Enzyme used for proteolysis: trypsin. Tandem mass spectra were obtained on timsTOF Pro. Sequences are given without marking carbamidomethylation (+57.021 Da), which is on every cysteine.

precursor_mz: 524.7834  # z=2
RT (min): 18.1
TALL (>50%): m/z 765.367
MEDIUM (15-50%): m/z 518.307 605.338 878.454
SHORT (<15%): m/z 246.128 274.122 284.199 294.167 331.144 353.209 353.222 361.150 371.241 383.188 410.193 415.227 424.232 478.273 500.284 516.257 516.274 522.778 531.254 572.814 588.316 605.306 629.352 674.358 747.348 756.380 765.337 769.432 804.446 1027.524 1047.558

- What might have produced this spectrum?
  - GLICSFPVR | high

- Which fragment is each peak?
  246.128: IC-CO internal | 274.122: IC internal | 284.199: b3+ | 294.167: y5-H2O++ | 361.150: ICS internal | 371.241: y3+ | 383.188: y6++ | 516.274: parent-NH3++ | 518.307: y4+ | 531.254: b5+ | 588.316: y5-NH3+ | 605.338: y5+ | 747.348: y6-H2O+ | 765.367: y6+ | 878.454: y7+

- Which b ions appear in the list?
  b3 and b5.

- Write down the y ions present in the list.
  y3, y4, y5, y6 and y7.

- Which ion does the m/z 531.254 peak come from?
  m/z 531.254 is assigned as b5+, that is, the first 5 residues (GLICS), charge 1+.